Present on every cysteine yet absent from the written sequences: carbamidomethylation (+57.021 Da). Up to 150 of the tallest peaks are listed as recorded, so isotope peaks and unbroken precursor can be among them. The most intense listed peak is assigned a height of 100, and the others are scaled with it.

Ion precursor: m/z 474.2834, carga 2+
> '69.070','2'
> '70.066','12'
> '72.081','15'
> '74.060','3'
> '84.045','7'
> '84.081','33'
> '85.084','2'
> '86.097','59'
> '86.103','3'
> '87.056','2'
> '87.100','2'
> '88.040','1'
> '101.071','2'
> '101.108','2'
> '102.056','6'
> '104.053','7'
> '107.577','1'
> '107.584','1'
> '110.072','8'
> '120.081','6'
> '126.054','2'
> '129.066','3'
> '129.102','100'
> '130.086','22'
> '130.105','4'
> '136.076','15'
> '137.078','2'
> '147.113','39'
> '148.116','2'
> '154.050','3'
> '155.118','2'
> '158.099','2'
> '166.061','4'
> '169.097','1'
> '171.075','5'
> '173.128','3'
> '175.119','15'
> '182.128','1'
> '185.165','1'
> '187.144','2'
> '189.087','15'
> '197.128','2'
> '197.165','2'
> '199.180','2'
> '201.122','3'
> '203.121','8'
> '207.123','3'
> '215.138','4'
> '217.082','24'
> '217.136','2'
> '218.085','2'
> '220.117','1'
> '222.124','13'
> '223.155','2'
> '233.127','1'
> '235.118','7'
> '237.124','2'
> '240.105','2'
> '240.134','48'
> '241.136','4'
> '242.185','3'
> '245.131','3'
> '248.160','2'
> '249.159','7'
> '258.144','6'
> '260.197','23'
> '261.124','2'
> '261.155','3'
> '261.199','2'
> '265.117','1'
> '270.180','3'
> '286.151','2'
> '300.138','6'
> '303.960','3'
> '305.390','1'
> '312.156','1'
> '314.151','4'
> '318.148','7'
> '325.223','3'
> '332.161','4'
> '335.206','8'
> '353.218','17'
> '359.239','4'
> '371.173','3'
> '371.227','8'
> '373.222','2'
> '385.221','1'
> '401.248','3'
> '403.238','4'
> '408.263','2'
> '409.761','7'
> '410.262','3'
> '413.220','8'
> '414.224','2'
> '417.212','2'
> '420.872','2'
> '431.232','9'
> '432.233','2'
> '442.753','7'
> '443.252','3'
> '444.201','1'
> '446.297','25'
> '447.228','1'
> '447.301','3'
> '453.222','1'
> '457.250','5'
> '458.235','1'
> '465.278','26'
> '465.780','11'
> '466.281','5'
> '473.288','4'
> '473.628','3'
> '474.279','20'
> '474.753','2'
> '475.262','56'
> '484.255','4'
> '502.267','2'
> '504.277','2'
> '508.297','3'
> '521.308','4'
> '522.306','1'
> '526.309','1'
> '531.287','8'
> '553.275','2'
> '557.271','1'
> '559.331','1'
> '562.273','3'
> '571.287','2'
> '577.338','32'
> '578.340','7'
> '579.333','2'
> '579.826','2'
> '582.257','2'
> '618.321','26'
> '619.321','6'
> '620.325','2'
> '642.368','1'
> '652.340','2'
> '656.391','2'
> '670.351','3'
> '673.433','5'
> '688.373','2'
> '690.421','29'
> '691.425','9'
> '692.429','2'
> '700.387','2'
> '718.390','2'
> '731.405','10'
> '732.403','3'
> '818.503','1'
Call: EKIMSVIK, probability 99%
PTMs: none; Intensity explained: 58%; Protein match: Sarcoplasmic/endoplasmic reticulum calcium ATPase 1 (Atp2a1, Q8R429); Species: Mus musculus
Peaks accounted for:
72.081  imm V
84.045  imm E-H2O
84.081  imm K-NH3
85.084  imm K-NH3 13C
86.097  imm L/I
87.100  imm L/I 13C
101.108  imm K
102.056  a1
104.053  imm M
129.102  y1-H2O
130.086  y1-NH3
130.105  y1-H2O 13C
147.113  y1
148.116  y1 13C
215.138  y4-NH3^2+
217.136  int IM-CO
240.134  b2-H2O
241.136  b2-H2O 13C
242.185  y2-H2O
245.131  int IM
258.144  b2
260.197  y2
261.199  y2 13C
286.151  b5-H2O^2+
300.138  int MSV-H2O
314.151  int IMS-H2O
318.148  int MSV
332.161  int IMS
353.218  b3-H2O
371.227  b3
401.248  y7-NH3^2+
409.761  y7^2+
410.262  y7^2+ 13C
431.232  int IMSV
432.233  int IMSV 13C
446.297  y4
447.301  y4 13C
465.278  precursor-H2O^2+
465.780  precursor-H2O^2+ 13C
466.281  precursor-H2O^2+ 13C2
484.255  b4-H2O
502.267  b4
559.331  y5-H2O
571.287  b5-H2O
577.338  y5
578.340  y5 13C
688.373  b6
690.421  y6
691.425  y6 13C
692.429  y6 13C2

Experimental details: Taxon: Mus musculus. Enzyme: trypsin. Spectra were recorded on Q Exactive HF using HCD fragmentation.